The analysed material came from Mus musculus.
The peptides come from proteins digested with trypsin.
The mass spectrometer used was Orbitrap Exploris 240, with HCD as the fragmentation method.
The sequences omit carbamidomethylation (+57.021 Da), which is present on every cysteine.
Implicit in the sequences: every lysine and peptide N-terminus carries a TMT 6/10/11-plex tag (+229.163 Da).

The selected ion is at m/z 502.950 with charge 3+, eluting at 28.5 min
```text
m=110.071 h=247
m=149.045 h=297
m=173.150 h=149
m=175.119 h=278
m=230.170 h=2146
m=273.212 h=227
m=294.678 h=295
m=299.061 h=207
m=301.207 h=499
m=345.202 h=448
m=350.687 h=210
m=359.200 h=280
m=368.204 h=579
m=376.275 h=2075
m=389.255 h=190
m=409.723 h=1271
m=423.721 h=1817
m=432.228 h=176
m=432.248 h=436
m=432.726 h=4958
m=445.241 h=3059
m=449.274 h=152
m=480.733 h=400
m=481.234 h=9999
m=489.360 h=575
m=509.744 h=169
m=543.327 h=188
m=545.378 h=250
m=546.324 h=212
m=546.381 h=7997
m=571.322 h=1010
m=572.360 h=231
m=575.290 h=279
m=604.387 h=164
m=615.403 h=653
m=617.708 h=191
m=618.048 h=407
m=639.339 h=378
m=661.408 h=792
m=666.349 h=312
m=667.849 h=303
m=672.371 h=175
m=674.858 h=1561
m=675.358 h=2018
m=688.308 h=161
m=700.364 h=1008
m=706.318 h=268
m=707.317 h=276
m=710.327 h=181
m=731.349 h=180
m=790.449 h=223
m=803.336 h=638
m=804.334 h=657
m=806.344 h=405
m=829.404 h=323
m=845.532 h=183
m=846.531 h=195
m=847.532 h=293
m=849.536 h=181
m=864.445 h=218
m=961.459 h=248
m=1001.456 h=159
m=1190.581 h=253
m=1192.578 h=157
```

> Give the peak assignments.
230.170: tag ion, 273.212: a1, 294.678: b3^2+, 301.207: b1, 350.687: b4-NH3^2+, 359.200: b4^2+, 376.275: y1, 423.721: b5^2+, 432.248: b2, 481.234: b6^2+, 489.360: y2, 509.744: b7^2+, 546.381: y3, 571.322: b3-NH3, 661.408: y4, 700.364: b4-NH3, 790.449: y5, 829.404: b5-NH3, 961.459: b6, 1001.456: b7-NH3

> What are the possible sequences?
AMREEN(deam)GLK - secure, 99%

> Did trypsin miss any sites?
Uncut after R3; total 1.

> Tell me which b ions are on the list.
b1, b2, b3, b4, b5, b6 and b7.

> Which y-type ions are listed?
y1, y2, y3, y4 and y5.

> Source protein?
Glutamine synthetase (Glul, P15105), residues 260 to 268 (not unique: other genes encoding it, 1).